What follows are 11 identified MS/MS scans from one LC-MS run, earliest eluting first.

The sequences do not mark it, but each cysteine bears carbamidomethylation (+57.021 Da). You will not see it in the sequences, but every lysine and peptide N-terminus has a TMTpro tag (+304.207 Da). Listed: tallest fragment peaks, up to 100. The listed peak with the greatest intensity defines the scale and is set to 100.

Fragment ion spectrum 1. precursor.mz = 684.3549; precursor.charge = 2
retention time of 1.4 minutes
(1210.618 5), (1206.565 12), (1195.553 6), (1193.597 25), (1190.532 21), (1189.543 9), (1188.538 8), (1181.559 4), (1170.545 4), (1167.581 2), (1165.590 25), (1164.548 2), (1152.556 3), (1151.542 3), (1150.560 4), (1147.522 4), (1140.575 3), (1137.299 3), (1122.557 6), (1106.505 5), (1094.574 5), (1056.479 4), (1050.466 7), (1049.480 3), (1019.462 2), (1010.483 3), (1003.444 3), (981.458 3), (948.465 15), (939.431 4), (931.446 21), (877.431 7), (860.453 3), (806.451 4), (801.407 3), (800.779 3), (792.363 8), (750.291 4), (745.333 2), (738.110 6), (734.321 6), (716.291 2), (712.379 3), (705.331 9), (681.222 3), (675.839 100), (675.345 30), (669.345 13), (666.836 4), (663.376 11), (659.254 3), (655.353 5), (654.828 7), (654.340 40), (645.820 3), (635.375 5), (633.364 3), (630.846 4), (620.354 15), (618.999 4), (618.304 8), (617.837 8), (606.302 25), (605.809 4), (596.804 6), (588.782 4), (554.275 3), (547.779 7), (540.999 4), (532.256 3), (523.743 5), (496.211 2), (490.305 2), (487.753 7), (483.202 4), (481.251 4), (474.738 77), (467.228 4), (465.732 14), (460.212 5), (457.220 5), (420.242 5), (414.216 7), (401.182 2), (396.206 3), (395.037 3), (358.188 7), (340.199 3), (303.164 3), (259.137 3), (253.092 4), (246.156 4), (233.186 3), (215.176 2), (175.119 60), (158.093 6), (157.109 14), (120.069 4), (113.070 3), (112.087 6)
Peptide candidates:
- DSRSGSPMAR | 0.95
Explained peaks:
mz,ion
675.839,precursor-17(2+)
474.738,y9(2+)
175.119,y1
675.345,precursor-18(2+)
1193.597,b9
1165.590,a9
931.446,y9-17
948.465,y9
157.109,y1-18
465.732,y9-18(2+)
663.376,b3
705.331,y7
618.304,y6
877.431,b6-17
487.753,b7-17(2+)
1122.557,b8
112.087,imm R-17
158.093,y1-17
420.242,b1
635.375,a3
457.220,y4-17
246.156,y2
588.782,b9-17(2+)

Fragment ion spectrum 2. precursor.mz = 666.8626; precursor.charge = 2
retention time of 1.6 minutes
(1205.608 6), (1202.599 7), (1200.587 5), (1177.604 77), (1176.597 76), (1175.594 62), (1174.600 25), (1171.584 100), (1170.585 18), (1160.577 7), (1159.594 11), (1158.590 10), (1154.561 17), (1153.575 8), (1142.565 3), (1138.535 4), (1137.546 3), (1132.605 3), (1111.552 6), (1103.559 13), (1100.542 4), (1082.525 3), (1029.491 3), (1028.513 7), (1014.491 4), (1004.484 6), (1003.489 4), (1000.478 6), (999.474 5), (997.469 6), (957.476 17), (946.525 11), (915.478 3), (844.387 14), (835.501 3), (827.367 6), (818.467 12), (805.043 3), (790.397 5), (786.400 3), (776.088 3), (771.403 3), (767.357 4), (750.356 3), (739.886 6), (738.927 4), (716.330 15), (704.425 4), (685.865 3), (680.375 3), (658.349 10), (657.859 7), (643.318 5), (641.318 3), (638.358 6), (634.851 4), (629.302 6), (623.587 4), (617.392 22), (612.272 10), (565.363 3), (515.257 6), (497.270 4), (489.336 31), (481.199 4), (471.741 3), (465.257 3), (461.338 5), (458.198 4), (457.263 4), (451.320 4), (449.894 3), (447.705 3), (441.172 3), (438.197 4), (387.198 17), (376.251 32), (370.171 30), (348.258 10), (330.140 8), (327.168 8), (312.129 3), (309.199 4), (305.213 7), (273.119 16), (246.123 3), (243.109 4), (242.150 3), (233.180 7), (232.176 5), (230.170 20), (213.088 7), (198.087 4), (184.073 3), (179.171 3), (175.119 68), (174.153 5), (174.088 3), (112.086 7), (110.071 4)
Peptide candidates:
- AIQSNQPDR | 0.99
Explained peaks:
mz,ion
175.119,y1
376.251,b1
489.336,b2
370.171,y3-17
617.392,b3
387.198,y3
957.476,y8
273.119,y2-17
716.330,y6
844.387,y7
818.467,b5
946.525,b6
348.258,a1
612.272,y5-17
658.349,precursor-17(2+)
330.140,internal QSN
112.086,imm R-17
305.213,intact tag
657.859,precursor-18(2+)
515.257,y4
827.367,y7-17
629.302,y5
461.338,a2
704.425,b4
458.198,internal QSNQ
312.129,internal QSN-18

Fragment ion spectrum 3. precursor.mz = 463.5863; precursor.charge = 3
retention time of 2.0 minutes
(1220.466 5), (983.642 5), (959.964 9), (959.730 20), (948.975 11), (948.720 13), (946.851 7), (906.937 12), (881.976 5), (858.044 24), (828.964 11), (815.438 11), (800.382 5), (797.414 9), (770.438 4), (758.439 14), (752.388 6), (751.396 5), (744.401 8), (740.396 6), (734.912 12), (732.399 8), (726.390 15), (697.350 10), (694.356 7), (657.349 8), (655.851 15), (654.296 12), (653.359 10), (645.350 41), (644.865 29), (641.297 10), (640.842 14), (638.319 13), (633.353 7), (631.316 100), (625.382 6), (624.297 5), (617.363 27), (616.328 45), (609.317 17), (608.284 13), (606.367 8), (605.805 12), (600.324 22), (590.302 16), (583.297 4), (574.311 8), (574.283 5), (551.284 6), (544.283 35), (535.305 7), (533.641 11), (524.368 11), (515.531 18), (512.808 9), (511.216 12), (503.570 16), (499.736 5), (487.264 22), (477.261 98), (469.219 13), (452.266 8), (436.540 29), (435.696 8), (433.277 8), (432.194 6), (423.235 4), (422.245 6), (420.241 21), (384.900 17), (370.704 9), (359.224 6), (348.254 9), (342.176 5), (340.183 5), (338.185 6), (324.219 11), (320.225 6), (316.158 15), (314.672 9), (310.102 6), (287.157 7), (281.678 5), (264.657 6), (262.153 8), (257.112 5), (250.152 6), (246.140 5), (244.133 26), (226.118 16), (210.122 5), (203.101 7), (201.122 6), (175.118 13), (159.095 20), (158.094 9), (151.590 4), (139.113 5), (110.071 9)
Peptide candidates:
- DGPALSGPQSR | 0.99
Explained peaks:
mz,ion
631.316,y6
477.261,b2
645.350,b4
544.283,y5
244.133,y4(2+)
487.264,y4
420.241,b1
226.118,internal GPA
726.390,y7-18
316.158,y6(2+)
758.439,b5
175.118,y1
815.438,y8
797.414,y8-18
158.094,y1-17
574.311,b3
744.401,y7
262.153,y2

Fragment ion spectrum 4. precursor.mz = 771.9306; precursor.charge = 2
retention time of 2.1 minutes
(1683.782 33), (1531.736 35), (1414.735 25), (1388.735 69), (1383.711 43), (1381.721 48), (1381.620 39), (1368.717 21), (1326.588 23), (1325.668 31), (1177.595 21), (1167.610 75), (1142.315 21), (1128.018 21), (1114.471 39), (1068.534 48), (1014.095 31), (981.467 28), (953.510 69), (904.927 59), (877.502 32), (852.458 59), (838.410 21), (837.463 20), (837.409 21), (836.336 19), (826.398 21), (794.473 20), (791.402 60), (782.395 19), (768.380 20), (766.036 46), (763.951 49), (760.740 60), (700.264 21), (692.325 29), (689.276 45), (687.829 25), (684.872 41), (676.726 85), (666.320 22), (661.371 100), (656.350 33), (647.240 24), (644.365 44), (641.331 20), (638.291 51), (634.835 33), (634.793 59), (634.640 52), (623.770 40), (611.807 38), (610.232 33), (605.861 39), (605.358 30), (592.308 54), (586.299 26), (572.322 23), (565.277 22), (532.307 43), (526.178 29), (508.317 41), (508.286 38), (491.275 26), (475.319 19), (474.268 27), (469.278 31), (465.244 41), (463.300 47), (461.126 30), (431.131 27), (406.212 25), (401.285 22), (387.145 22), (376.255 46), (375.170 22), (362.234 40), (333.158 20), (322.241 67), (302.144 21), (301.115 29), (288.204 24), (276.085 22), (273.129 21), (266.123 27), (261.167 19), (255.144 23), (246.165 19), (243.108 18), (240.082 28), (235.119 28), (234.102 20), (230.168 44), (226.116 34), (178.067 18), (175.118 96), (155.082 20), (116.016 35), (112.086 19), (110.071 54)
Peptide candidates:
- AVDTQHGEILR | 0.99
Explained peaks:
mz,ion
175.118,y1
1167.610,y10
953.510,y8
852.458,y7
110.071,imm H
1068.534,y9
376.255,b1
684.872,b10(2+)
288.204,y2
572.322,b3-18
401.285,y3
1368.717,b10
475.319,b2
112.086,imm R-17

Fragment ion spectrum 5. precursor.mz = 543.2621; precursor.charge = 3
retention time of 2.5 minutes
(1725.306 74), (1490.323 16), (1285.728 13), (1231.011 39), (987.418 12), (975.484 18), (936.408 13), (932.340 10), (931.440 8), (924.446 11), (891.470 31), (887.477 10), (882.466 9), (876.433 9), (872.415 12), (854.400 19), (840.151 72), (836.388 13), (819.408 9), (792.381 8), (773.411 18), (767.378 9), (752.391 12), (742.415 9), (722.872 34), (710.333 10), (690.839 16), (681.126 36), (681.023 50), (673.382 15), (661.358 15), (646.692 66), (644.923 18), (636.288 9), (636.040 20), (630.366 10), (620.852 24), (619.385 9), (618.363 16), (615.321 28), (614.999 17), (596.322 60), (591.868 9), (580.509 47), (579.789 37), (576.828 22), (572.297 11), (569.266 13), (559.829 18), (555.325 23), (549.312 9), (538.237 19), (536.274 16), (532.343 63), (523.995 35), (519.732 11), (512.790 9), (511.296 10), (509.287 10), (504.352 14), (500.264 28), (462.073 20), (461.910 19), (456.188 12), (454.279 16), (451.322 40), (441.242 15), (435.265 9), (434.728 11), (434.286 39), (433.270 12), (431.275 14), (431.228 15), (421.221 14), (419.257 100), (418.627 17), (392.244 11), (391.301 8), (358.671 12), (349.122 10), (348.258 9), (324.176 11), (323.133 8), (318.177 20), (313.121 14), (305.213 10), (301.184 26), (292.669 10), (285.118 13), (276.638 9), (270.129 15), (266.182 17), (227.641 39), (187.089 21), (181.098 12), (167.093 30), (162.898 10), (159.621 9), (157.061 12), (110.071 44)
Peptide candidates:
- NLCSDDTPM(+15.99)VR | 0.90
Explained peaks:
mz,ion
419.257,b1
532.343,b2
500.264,y4-18
555.325,y5-64
454.279,y4-64
504.352,a2
421.221,y3
936.408,y8
872.415,y8-64
358.671,y6-18(2+)
305.213,intact tag
876.433,b5-18

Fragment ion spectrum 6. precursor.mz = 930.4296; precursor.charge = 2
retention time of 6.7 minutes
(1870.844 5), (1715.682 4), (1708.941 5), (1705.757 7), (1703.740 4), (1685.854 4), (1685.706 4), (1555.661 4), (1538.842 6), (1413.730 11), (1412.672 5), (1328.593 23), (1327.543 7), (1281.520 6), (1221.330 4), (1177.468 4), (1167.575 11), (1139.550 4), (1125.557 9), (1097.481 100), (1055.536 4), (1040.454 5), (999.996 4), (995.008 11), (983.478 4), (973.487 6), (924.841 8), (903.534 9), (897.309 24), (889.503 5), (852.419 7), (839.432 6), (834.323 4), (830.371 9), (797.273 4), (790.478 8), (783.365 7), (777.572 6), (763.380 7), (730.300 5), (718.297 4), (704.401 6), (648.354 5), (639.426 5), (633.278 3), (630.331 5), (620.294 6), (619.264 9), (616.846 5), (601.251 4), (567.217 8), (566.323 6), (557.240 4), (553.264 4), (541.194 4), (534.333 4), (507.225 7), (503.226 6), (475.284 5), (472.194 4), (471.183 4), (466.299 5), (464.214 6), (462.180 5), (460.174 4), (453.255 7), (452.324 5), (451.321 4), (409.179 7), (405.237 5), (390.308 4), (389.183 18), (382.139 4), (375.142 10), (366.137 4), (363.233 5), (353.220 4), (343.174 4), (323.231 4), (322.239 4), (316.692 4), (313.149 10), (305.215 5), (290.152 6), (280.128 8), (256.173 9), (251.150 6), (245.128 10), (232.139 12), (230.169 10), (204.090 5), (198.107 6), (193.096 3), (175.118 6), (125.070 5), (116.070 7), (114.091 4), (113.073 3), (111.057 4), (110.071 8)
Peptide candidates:
- LDDDGPYSGPFCGR | 0.90
Explained peaks:
mz,ion
1097.481,y10
389.183,internal SGPF
232.139,y2
375.142,y3-17
619.264,y5-17
1327.543,y12
763.380,b4
175.118,y1
630.331,b3-18
1040.454,y9
648.354,b3
462.180,internal GPFC
305.215,intact tag
390.308,a1

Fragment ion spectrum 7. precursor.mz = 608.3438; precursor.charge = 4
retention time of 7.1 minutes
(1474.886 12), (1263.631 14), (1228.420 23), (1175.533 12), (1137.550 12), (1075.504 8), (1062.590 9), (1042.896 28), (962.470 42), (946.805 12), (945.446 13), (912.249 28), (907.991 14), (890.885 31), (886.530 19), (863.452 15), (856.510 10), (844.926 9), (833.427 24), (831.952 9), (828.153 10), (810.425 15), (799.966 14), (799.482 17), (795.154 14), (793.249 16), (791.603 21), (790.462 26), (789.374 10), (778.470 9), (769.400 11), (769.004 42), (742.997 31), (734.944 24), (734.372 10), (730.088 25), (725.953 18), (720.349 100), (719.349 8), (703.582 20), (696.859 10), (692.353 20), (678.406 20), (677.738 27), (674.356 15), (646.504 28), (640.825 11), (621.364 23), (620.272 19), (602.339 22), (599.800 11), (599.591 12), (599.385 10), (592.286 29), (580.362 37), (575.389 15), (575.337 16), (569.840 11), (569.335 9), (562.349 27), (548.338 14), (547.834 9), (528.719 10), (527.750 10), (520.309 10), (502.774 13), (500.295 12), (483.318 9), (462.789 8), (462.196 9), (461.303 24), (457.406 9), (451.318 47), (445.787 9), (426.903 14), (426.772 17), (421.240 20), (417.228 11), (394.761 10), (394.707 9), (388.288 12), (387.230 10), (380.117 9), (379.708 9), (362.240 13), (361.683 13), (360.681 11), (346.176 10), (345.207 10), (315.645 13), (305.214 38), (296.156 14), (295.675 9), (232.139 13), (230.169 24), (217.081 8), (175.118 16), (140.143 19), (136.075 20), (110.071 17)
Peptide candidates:
- GDDQLELIKDDEK | 0.99
Explained peaks:
mz,ion
720.349,b4
451.318,y1
962.470,b6
305.214,intact tag
580.362,y2
592.286,b3
562.349,y2-18
790.462,y8-18(2+)
833.427,b5
734.944,y7(2+)
678.406,y6(2+)
692.353,a4
725.953,y7-18(2+)
799.482,y8(2+)
810.425,y4
362.240,b1
945.446,b6-17

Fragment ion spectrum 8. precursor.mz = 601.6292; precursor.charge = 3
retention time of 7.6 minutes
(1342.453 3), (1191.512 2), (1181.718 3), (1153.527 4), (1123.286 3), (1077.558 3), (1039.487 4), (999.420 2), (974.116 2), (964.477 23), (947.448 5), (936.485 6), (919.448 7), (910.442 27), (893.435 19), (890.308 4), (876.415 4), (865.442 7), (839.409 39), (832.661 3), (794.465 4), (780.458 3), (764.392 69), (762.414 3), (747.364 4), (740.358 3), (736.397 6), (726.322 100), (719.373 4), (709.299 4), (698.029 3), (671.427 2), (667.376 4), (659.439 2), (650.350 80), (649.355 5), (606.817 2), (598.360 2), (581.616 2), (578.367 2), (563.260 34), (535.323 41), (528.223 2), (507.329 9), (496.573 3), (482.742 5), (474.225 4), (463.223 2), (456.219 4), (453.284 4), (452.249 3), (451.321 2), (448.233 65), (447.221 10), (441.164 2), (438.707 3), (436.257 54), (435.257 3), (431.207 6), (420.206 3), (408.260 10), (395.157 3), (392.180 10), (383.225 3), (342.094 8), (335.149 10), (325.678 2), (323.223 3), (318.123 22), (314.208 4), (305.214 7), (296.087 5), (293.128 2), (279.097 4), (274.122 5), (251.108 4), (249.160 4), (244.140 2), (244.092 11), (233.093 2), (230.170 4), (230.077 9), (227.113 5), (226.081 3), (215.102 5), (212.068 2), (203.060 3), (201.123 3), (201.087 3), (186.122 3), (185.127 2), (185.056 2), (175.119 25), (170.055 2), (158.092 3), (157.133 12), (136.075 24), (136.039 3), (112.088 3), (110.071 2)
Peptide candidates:
- GM(+15.99)PTGEAMVAFESR | 0.85
Explained peaks:
mz,ion
764.392,b5
839.409,y7
910.442,y8
175.119,y1
964.477,b7
893.435,b6
447.221,internal VAFE
865.442,a6
305.214,intact tag
736.397,a5
1039.487,y9
112.088,imm R-17
420.206,y7(2+)
158.092,y1-17
244.140,y2-18

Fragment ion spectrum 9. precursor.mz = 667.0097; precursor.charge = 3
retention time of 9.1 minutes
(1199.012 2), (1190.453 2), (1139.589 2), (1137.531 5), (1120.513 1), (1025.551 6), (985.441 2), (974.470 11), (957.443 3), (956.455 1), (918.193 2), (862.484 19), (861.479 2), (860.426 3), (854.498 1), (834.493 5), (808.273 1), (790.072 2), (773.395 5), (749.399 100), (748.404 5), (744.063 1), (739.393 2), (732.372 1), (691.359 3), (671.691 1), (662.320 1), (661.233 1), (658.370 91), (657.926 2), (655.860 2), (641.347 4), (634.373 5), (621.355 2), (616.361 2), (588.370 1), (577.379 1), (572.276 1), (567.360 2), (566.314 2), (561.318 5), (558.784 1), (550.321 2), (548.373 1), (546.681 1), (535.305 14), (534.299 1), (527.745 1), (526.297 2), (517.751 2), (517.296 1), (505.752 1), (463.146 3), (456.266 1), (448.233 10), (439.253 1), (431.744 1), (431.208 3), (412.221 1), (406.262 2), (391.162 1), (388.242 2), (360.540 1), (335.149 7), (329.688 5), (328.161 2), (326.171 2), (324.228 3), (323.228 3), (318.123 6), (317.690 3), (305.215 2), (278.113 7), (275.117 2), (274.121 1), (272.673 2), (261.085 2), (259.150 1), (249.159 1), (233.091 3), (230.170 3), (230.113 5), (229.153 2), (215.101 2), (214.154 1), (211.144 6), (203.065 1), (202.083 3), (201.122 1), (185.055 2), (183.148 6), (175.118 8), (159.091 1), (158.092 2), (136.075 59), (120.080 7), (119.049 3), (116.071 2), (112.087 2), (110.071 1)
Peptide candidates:
- TEVDIYNSDPLICR | 0.99
Explained peaks:
mz,ion
749.399,b4
658.370,y5
136.075,imm Y
862.484,b5
535.305,b2
974.470,y8
448.233,y3
175.118,y1
335.149,y2
278.113,internal YN
211.144,internal PL
183.148,internal PL-28
1025.551,b6
318.123,y2-17
1137.531,y9
773.395,y6
329.688,y5(2+)
834.493,a5
634.373,b3
561.318,y4
641.347,y5-17
324.228,internal PLI
431.208,y3-17
957.443,y8-17
860.426,y7
202.083,internal NS
215.101,internal VD
158.092,y1-17
406.262,b1
112.087,imm R-17
616.361,b3-18
326.171,internal DPL
1139.589,b7
305.215,intact tag
185.055,internal SD-18
1120.513,y9-17
274.121,internal IC
517.296,b2-18
956.455,y8-18
439.253,internal DPLI
203.065,internal SD

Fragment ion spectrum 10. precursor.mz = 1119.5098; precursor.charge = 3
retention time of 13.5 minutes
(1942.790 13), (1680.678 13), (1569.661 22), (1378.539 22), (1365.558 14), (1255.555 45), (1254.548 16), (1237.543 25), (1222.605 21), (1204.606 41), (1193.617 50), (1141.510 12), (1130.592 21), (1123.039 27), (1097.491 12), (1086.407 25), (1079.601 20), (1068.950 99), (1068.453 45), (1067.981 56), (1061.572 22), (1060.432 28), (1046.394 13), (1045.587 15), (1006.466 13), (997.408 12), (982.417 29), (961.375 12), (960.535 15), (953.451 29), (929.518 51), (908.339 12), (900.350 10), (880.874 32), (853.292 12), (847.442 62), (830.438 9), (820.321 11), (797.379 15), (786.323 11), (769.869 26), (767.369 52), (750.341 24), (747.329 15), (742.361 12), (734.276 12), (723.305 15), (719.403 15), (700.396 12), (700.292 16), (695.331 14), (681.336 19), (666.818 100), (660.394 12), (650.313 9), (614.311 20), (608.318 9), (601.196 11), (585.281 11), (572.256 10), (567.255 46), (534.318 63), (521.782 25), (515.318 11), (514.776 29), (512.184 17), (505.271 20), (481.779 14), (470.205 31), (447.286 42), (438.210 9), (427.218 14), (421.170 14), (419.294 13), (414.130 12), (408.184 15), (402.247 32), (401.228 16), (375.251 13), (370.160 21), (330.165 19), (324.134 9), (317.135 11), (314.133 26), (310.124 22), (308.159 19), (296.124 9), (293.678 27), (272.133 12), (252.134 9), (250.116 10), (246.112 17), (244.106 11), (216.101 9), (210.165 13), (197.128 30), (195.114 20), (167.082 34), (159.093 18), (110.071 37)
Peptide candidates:
- AASPSELTCPPGWEWEDDAWSYDINR | 0.90
Explained peaks:
mz,ion
1068.950,y17(2+) M+1
534.318,b3
847.442,b6
767.369,y6
567.255,internal PPGWE
1255.555,y20(2+)
1068.453,y17(2+)
447.286,b2
402.247,y3
470.205,internal PGWE
953.451,y7
314.133,internal PSE
750.341,y6-17
1061.572,b8
1569.661,y12
330.165,internal SEL
159.093,imm W
1254.548,y10
960.535,b7
427.218,internal PSEL
1365.558,y11-18
419.294,a2
1006.466,y8-18
1680.678,y13-18
272.133,y2-17
700.396,b5-18
296.124,internal PSE-18
252.134,internal PPG

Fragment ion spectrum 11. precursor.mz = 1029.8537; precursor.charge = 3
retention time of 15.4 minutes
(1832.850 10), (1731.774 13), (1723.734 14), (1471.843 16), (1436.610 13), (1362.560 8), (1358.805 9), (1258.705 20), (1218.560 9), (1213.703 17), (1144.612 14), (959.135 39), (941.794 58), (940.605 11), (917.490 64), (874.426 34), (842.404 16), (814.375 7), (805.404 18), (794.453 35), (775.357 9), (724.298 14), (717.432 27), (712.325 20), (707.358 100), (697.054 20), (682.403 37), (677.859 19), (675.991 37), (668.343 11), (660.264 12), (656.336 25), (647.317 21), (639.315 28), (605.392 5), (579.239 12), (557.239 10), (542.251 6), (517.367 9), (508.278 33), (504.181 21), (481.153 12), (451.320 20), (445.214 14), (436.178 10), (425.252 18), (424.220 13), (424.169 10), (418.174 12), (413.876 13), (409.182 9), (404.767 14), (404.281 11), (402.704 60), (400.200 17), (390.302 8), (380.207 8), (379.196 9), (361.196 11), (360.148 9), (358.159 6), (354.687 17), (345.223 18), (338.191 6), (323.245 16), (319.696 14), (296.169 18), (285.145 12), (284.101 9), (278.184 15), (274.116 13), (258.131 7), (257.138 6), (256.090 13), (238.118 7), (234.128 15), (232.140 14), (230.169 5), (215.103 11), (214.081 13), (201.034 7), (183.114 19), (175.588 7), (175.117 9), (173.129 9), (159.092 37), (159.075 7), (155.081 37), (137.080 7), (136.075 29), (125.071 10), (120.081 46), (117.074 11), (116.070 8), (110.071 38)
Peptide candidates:
- ASEDPLLNLVSPLGCEVDVEEGDLGR | 0.90
Explained peaks:
mz,ion
707.358,b4
917.490,b6
874.426,y8
345.223,y3
1144.612,b8
232.140,y2
1731.774,y16
775.357,y7
175.117,y1
814.375,y15-17(2+)

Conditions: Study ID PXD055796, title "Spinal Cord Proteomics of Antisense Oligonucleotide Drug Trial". The sample was obtained from Homo sapiens. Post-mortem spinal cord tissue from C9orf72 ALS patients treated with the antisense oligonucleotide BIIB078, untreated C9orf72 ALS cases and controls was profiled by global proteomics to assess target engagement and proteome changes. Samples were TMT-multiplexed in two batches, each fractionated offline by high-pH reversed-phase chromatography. The sample: run type: fraction series; material: spinal cord tissue; extract: high-pH reversed-phase peptide fraction; fraction: 55. Proteins were cut into peptides with trypsin. Peptides were fragmented with HCD and the spectra were recorded on Orbitrap Astral.